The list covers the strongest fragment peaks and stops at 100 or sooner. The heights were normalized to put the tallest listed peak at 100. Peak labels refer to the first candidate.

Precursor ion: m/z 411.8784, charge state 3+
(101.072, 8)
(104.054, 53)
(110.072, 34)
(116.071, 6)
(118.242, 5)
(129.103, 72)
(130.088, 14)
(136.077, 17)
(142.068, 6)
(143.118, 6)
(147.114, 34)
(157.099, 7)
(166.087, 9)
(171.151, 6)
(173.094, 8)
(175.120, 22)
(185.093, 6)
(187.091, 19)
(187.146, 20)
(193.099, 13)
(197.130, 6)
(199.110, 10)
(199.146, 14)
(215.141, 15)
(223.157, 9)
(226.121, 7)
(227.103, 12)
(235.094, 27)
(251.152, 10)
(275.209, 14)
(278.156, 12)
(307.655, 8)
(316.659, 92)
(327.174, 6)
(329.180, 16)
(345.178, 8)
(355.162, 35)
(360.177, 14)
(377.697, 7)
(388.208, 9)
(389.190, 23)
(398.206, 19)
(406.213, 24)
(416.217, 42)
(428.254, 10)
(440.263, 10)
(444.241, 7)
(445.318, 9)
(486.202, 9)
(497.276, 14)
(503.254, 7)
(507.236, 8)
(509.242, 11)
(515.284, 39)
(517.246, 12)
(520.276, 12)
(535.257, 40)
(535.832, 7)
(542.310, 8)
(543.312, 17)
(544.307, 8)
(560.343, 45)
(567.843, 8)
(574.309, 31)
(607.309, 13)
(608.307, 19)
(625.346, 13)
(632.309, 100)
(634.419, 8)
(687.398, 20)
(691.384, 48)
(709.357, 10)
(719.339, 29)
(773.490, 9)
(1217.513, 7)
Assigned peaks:
- 147.114: y1 +K
- 278.156: y2 +M
- 406.213: y3 +Q
- 535.257: y4 +E
- 632.309: y5 +P
- 316.659: y5(2+)
- 719.339: y6 +S
- 360.177: y6(2+)
- 345.178: b3 +DKT
- 173.094: b3(2+)
- 416.217: b4 +A
- 515.284: b5 +V
- 129.103: y1-18
- 130.088: y1-17
- 389.190: y3-17
- 517.246: y4-18
- 307.655: y5-18(2+)
- 226.121: b2-18
- 227.103: b2-17
- 398.206: b4-18
- 497.276: b5-18
- 157.099: SP-28 internal
- 185.093: SP internal
- 355.162: PEQ internal
- 486.202: PEQM internal
- 101.072: imm Q
- 104.054: imm M
First choice: DKTAVSPEQMK
Estimated probability: 99%
Modifications: none
Mass error: +5.1 ppm
Cleavages seen: 8 of 10
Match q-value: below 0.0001
Precursor neutral mass: 1232.613 Da
Residues whose order the peaks leave open: D1-T3

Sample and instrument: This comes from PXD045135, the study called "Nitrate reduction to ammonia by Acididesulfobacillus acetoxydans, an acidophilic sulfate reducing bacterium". The specimen is from Acididesulfobacillus acetoxydans. Proteins were proteolysed with trypsin. Instrument used: Orbitrap Exploris 480. Fragmentation used: HCD.